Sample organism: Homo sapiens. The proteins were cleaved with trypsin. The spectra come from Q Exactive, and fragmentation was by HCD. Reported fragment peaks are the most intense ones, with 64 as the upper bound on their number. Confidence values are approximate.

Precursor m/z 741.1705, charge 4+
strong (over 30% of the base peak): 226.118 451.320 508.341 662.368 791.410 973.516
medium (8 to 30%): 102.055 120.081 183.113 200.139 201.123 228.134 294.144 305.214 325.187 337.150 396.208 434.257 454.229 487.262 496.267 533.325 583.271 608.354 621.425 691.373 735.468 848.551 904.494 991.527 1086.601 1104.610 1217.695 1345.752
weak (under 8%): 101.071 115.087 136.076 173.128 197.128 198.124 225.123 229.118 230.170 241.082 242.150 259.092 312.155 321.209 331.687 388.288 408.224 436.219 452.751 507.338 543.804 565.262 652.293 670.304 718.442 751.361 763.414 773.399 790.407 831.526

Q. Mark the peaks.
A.
m/z 101.071: imm(Q)
m/z 102.055: imm(E)
m/z 173.128: int IS-CO
m/z 183.113: int IS-H2O
m/z 198.124: int QP-CO
m/z 200.139: int QV-CO
m/z 201.123: int IS
m/z 226.118: int QP
m/z 228.134: int QV
m/z 229.118: int VE
m/z 241.082: int EE-H2O
m/z 242.150: int LQ
m/z 259.092: int EE
m/z 305.214: tag ion
m/z 325.187: int PQV
m/z 434.257: b1
m/z 451.320: y1
m/z 454.229: int PQVE
m/z 508.341: y2
m/z 533.325: b2
m/z 583.271: int PQVEE
m/z 621.425: y3
m/z 662.368: b3
m/z 670.304: int PQVEES
m/z 718.442: y4-NH3
m/z 735.468: y4
m/z 763.414: a4
m/z 773.399: b4-H2O
m/z 791.410: b4
m/z 831.526: y5-NH3
m/z 848.551: y5
m/z 904.494: b5
m/z 973.516: b6-H2O
m/z 991.527: b6
m/z 1086.601: b7-H2O
m/z 1104.610: b7
m/z 1217.695: b8
m/z 1345.752: b9

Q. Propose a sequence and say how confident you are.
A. [TMTpro]-EVEEISLLQPQVEESVLNLGK[TMTpro]
P(correct): 99%

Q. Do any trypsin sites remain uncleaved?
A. None were missed.